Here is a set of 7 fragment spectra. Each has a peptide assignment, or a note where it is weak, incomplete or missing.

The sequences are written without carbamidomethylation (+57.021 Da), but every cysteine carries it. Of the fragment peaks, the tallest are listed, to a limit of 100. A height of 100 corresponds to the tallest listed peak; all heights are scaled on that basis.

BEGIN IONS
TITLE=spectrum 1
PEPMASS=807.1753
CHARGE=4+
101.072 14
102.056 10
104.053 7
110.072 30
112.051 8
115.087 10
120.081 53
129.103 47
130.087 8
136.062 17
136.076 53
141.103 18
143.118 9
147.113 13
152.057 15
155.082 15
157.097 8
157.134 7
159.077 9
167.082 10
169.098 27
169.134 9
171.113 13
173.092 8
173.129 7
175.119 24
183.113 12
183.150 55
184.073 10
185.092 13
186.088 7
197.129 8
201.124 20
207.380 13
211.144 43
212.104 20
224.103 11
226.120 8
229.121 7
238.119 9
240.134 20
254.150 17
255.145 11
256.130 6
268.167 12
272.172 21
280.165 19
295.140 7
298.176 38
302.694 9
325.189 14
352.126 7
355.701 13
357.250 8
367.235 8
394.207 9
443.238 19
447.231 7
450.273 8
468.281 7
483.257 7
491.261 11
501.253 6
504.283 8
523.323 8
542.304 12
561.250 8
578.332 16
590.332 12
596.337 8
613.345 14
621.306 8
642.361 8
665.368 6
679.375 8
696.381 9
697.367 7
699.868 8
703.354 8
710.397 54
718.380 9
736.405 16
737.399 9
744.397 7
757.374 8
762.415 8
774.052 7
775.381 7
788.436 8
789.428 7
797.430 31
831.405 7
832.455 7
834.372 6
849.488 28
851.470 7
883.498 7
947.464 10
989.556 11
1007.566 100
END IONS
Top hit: VAT(+79.97)PNISALPLS(+79.97)PGSPGIVTAIPLSPAVGNPR at M+2, long shot / VAT(+79.97)PNISALPLSPGS(+79.97)PGIVTAIPLSPAVGNPR at M+2, long shot / VATPNIS(+79.97)ALPLS(+79.97)PGSPGIVTAIPLSPAVGNPR at M+2, long shot / VATPNIS(+79.97)ALPLSPGS(+79.97)PGIVTAIPLSPAVGNPR at M+2, long shot
These differ only in where the modification sits.
Neutral mass: 3224.672 Da (M+2 peak)
Assigned peaks for the first candidate:
m/z 1007.57: y10
m/z 710.40: y7
m/z 298.18: int(PLS)
m/z 797.43: y8
m/z 849.49: b9-H3PO4
m/z 175.12: y1
m/z 272.17: y2
m/z 443.24: y4
m/z 280.17: int(PLS-H2O)
m/z 254.15: b3-H3PO4
m/z 736.41: b8-H3PO4
m/z 578.33: b6-H3PO4
m/z 325.19: int(PNI)
m/z 613.35: y6
m/z 355.70: y7(2+)
m/z 171.11: b2
m/z 268.17: int(PGI)
m/z 542.30: y5
m/z 989.56: y10-H2O
m/z 255.15: y2-NH3
m/z 947.46: b9
m/z 143.12: a2
m/z 238.12: int(SPA-H2O)
m/z 504.28: y10(2+)
m/z 596.34: y12(2+)
m/z 367.24: int(PGIV)
m/z 483.26: int(PNISA)
m/z 468.28: int(PGIVT)
m/z 352.13: b3
m/z 834.37: b8
m/z 256.13: int(SPA)
m/z 665.37: b7-H3PO4

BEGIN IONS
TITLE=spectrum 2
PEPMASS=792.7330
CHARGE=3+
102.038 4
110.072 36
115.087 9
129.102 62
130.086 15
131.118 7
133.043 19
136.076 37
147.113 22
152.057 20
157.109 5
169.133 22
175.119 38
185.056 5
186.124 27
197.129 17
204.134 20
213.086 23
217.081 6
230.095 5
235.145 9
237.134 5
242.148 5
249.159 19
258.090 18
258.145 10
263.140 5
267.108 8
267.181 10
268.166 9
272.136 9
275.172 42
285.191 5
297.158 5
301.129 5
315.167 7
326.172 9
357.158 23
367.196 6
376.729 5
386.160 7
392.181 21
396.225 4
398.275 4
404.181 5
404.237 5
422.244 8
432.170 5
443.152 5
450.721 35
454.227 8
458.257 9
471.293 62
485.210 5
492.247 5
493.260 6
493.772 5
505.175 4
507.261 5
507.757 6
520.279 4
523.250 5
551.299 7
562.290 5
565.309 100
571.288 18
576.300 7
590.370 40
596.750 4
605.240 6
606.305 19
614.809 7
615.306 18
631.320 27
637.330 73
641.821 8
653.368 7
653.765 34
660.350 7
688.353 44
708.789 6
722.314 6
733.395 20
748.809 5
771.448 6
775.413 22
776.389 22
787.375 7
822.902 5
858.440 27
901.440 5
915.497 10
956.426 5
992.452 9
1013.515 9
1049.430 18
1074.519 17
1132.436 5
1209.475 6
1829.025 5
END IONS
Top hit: GKVHEHPDLQSASEGAVCPVAGK at M+3, near certain
Share of listed intensity explained: 43%
Protein: Uncharacterized protein (NCU08130, Q7S4K1)
Location: 130-152
Neutral mass: 2375.177 Da (M+3 peak)
Assigned peaks:
m/z 129.10: y1-H2O
m/z 471.29: y5
m/z 688.35: b6
m/z 275.17: y3
m/z 110.07: immonium H
m/z 450.72: b8(2+)
m/z 631.32: y6
m/z 858.44: y9
m/z 186.12: b2
m/z 357.16: int(VCP)
m/z 147.11: y1
m/z 204.13: y2
m/z 133.04: immonium C(cam)
m/z 606.31: b11-NH3(2+)
m/z 615.31: b11(2+) iso1
m/z 571.29: b10(2+)
m/z 1074.52: y11
m/z 130.09: y1-NH3
m/z 258.15: y3-NH3
m/z 267.18: b3-H2O
m/z 268.17: b3-NH3
m/z 326.17: int(PDL)
m/z 1013.52: b9
m/z 422.24: b4
m/z 454.23: int(PDLQ)
m/z 641.82: b12-NH3(2+)
m/z 551.30: b5
m/z 614.81: b11(2+)
m/z 404.24: b4-H2O
m/z 507.26: b9(2+)
m/z 562.29: b10-H2O(2+)
m/z 285.19: b3

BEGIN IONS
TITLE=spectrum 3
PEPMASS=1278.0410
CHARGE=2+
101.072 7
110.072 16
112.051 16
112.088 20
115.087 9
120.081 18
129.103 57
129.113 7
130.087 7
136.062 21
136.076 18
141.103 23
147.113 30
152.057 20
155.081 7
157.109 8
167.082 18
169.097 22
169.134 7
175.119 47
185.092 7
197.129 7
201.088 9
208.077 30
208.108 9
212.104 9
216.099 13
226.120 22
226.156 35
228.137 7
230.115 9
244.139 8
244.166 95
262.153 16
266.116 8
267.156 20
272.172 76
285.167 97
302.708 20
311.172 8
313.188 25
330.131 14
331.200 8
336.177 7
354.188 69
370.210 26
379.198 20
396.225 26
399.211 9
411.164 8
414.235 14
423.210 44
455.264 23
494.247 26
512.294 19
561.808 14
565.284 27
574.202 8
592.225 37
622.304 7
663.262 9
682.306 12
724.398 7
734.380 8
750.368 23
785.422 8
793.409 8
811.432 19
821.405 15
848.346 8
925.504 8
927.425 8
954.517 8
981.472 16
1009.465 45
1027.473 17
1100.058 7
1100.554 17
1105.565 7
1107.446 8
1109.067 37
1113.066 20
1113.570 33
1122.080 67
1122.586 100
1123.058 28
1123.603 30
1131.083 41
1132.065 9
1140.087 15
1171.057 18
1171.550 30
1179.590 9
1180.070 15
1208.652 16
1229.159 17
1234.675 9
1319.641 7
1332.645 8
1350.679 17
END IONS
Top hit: RQS(+79.97)S(+79.97)AAGQAGMPVNLSGTGLTS(+79.97)PK, very likely / RQS(+79.97)S(+79.97)AAGQAGMPVNLSGTGLT(+79.97)SPK, long shot
These differ only in where the modification sits.
Share of listed intensity explained: 29%
Protein: Cullin binding protein CanA (NCU08875, V5IKW9)
Location: 483-506
Neutral mass: 2554.067 Da
Assigned peaks for the first candidate:
m/z 285.17: b2
m/z 244.17: y2
m/z 354.19: b3-H3PO4
m/z 129.10: y1-H2O
m/z 592.23: b5-H3PO4
m/z 226.16: y2-H2O
m/z 147.11: y1
m/z 313.19: y3-H3PO4
m/z 112.09: immonium R-NH3
m/z 267.16: b2-H2O
m/z 1350.68: y13
m/z 414.24: y4-H3PO4
m/z 216.10: int(GTG)
m/z 663.26: b6-H3PO4
m/z 411.16: y3
m/z 848.35: b8-H3PO4
m/z 311.17: int(PVN)
m/z 1107.45: b11-H3PO4
m/z 927.43: y9
m/z 130.09: y1-NH3
m/z 101.07: immonium Q
m/z 129.11: a1

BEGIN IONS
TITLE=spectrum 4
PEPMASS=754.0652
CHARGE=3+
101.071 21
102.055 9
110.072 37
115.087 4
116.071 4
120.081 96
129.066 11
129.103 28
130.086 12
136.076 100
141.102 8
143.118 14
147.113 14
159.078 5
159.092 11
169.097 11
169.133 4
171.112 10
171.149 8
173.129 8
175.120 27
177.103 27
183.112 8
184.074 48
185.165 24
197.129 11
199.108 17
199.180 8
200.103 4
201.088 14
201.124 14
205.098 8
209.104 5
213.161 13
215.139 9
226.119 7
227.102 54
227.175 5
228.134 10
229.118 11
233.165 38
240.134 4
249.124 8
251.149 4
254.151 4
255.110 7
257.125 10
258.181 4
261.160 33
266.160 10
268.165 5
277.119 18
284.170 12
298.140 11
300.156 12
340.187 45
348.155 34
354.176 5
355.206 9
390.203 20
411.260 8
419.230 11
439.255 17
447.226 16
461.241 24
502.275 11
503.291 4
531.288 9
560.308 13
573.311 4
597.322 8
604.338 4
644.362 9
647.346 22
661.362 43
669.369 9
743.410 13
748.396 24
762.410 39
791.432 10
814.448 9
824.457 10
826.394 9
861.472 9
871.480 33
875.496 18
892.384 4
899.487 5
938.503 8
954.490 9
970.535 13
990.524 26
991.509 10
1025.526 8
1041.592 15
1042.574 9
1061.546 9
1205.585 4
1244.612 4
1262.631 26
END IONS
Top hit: unidentified
Neutral mass: 2259.174 Da

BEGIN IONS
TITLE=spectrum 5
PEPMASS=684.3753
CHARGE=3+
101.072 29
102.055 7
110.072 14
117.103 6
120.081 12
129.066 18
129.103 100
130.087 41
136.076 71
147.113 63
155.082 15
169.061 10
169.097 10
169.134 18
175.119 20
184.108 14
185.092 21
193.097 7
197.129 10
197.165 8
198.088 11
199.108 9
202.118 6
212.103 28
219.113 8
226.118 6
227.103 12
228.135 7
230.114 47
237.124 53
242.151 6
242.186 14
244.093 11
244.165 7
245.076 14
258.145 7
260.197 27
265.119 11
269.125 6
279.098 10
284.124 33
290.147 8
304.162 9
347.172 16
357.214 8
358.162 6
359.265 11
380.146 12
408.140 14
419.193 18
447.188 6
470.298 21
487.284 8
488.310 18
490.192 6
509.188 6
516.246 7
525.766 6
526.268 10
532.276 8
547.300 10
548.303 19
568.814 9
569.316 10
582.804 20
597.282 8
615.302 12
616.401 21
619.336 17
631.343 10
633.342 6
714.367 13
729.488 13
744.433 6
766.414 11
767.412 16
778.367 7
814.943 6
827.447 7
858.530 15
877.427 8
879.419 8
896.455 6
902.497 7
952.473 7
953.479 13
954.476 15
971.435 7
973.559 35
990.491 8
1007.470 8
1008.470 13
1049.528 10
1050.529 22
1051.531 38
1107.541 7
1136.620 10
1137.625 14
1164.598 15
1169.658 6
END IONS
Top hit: KIPEGYPVPGEHIVIEDR at M+3, very likely
Share of listed intensity explained: 21%
Protein: Dehydrogenase FUB6 (mig-4, Q7S2T5)
Location: 13-30
Neutral mass: 2050.104 Da (M+3 peak)
Assigned peaks:
m/z 136.08: immonium Y
m/z 1051.53: y9-NH3 iso1
m/z 1050.53: y9-NH3
m/z 582.80: y10(2+)
m/z 175.12: y1
m/z 419.19: y3
m/z 767.41: b7-H2O
m/z 1164.60: y10
m/z 110.07: immonium H
m/z 242.19: b2
m/z 526.27: y9-NH3(2+) iso1
m/z 631.34: y5
m/z 1049.53: y9-H2O
m/z 290.15: y2
m/z 532.28: y4
m/z 102.06: immonium E
m/z 525.77: y9-NH3(2+)
m/z 744.43: y6

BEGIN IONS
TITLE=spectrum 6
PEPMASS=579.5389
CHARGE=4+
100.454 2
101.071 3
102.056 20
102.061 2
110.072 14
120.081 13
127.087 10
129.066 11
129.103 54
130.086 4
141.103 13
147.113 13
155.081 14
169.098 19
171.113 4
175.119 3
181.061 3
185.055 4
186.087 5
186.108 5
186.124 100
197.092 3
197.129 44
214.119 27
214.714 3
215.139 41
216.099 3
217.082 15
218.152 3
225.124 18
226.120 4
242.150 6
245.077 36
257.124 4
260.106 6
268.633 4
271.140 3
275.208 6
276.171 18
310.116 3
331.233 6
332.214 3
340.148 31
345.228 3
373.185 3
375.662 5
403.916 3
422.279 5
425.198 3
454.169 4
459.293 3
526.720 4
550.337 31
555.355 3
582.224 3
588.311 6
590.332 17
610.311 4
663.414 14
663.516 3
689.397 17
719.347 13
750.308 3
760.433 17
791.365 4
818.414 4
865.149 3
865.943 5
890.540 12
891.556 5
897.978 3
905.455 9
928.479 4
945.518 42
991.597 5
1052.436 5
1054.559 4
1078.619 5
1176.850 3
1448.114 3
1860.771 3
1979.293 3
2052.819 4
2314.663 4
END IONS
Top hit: EIDEPGAGSGHDASTGGLLGAFKK at M+1, very likely
Share of listed intensity explained: 36%
Protein: Glucose-6-phosphate isomerase (pgi-1, Q7S986)
Location: 534-557
Neutral mass: 2314.126 Da (M+1 peak)
Assigned peaks:
m/z 129.10: y1-H2O
m/z 215.14: a2
m/z 550.34: y5
m/z 340.15: b3-H2O
m/z 102.06: a1
m/z 225.12: b2-H2O
m/z 663.41: y6
m/z 110.07: immonium H
m/z 147.11: y1
m/z 120.08: immonium F
m/z 890.54: y9
m/z 905.46: y20-H2O(2+)
m/z 275.21: y2
m/z 242.15: int(LGA)
m/z 865.94: y19(2+)
m/z 991.60: y10
m/z 1078.62: y11
m/z 422.28: y3
m/z 186.09: int(GAG)
m/z 226.12: int(PGA)
m/z 130.09: y1-NH3
m/z 216.10: int(AGS)
m/z 332.21: y6(2+)
m/z 310.12: int(GHD)

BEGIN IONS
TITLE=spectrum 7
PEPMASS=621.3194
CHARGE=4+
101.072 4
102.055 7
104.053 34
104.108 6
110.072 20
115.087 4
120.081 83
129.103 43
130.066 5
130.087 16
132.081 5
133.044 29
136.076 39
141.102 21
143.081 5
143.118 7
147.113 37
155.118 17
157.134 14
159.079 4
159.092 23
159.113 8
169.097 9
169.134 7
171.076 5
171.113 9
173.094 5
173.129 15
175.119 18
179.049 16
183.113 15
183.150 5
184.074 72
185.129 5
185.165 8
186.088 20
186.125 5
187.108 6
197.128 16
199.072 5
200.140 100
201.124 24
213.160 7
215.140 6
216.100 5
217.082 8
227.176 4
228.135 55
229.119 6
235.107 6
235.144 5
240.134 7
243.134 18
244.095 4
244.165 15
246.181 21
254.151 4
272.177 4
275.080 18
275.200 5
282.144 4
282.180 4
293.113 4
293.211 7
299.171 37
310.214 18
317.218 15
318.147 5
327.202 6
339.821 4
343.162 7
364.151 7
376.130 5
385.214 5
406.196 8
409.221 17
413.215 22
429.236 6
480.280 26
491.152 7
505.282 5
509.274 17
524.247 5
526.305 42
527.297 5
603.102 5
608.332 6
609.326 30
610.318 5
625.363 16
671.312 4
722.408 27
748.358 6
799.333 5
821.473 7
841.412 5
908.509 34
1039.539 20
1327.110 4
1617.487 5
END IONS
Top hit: NIANLVCNTDLNVMSVIEYAVK at M+2, very likely / NIANLVCNTDLN(+0.98)VMSVIEYAVK at M+1, long shot / NIANLVCN(+0.98)TDLNVMSVIEYAVK at M+1, long shot
Deamidation and a 13C precursor both add about 1 Da.
Share of listed intensity explained: 63%
Protein: Carbonic anhydrase (NCU08133, Q7S4J8)
Location: 137-158
Neutral mass: 2481.248 Da (M+2 peak)
Assigned peaks for the first candidate:
m/z 200.14: a2
m/z 228.14: b2
m/z 129.10: y1-H2O
m/z 526.31: b5
m/z 136.08: immonium Y
m/z 299.17: b3
m/z 147.11: y1
m/z 908.51: y8
m/z 104.05: immonium M
m/z 609.33: y5
m/z 133.04: immonium C(cam)
m/z 722.41: y6
m/z 480.28: y4
m/z 201.12: int(DL-CO)
m/z 413.22: b4
m/z 246.18: y2
m/z 186.09: int(AN)
m/z 1039.54: y9
m/z 275.08: int(CN)
m/z 243.13: int(IE)
m/z 509.27: b5-NH3
m/z 625.36: b6
m/z 130.09: y1-NH3
m/z 317.22: y3
m/z 157.13: int(IA-CO)
m/z 171.11: int(AV)
m/z 169.10: int(SV-H2O)
m/z 406.20: int(IEY)
m/z 185.17: int(LV-CO)
m/z 159.11: y3(2+)
m/z 217.08: int(TD)
m/z 102.06: immonium E
m/z 213.16: int(LV)
m/z 143.12: int(AV-CO)
m/z 343.16: int(DLN)
m/z 364.15: int(EYA)
m/z 821.47: y7
m/z 491.15: int(CNTD)
m/z 215.14: int(IE-CO)
m/z 235.11: int(YA)
m/z 187.11: int(SV)
m/z 327.20: int(NLV)
m/z 229.12: int(DL)
m/z 608.33: b6-NH3
m/z 429.24: int(SVIE)
m/z 216.10: int(NT)
m/z 318.15: int(VMS)
m/z 185.13: int(IA)
m/z 376.13: int(CNT)
m/z 199.07: int(TD-H2O)
m/z 293.11: int(EY)
m/z 282.14: b3-NH3

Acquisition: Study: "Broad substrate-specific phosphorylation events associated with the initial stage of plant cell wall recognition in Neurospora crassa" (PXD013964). Material from Neurospora crassa was analysed. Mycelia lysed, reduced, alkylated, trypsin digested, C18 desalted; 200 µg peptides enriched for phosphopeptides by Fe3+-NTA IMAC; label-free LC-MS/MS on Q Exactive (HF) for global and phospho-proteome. The peptides come from proteins digested with trypsin.